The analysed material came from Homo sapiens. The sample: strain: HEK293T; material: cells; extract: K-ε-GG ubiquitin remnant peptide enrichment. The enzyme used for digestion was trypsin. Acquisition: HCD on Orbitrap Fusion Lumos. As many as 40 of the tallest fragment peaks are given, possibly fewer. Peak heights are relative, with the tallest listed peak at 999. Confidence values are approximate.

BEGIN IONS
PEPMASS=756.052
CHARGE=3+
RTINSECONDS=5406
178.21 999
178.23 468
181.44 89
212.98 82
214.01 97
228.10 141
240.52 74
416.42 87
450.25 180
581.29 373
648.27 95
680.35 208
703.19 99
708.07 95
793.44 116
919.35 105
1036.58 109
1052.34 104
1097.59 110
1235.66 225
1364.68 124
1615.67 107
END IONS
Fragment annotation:
| m/z | ion |
|---|---|
| 450.25 | y3 |
| 581.29 | y4 |
| 680.35 | y5 |
| 793.44 | y6 |
| 1235.66 | y9 |
| 228.10 | b3-H2O |
Proposed peptide: GSTLDLSDLEAEK[+114.0429]LVMFQR, probability 90%
Mods: a diglycine remnant of ubiquitin on K13
Intensity explained: 30%
Protein match: Stearoyl-CoA desaturase (SCD, O00767)
Residues: 197-215
Organism: Homo sapiens
Measured neutral mass: 2265.134 Da